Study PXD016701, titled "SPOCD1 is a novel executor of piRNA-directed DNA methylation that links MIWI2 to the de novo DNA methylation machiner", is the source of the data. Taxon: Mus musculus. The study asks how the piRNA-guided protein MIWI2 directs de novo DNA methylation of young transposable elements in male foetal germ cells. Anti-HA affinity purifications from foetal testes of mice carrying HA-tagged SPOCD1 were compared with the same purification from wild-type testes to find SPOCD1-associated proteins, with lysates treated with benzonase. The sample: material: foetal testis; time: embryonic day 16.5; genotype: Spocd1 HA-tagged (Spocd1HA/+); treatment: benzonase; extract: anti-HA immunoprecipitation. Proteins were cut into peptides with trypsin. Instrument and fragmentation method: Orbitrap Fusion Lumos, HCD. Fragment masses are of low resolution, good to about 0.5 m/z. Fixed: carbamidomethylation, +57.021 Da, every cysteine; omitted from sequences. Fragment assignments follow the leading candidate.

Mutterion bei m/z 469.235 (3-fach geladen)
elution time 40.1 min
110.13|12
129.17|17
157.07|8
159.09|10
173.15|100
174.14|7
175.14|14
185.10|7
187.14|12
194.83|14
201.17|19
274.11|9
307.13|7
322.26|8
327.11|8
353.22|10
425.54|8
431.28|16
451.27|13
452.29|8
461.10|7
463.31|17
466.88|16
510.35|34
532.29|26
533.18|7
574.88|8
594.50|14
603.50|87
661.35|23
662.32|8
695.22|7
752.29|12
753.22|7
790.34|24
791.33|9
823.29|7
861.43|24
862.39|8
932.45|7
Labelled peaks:
- a2, 173.15
- y12(2+), 603.50
- y10(2+), 510.35
- y5, 532.29
- y7, 790.34
- y8, 861.43
- y6, 661.35
- b2, 201.17
- prec-H2O(3+), 463.31
- y8(2+), 431.28
- y9(2+), 466.88
- y1, 175.14
- y12-H2O(2+), 594.50
- y7 iso1, 791.33
- y1-H2O, 157.07
- y11(2+), 574.88
- y8 iso1, 862.39
- y6 iso1, 662.32
- y5 iso1, 533.18
- y9, 932.45
What it could be:
#1 SLGESAAEEGTAKR (very strong, 99%)
Mods: none
Molecular formula: C56H96N18O24
Calculated mass: 1404.6845 Da
Explained intensity: 71%
Cleavages seen: 9 of 13
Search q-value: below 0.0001
Protein match: Ribonuclease P protein subunit p25 (Rpp25, Q91WE3)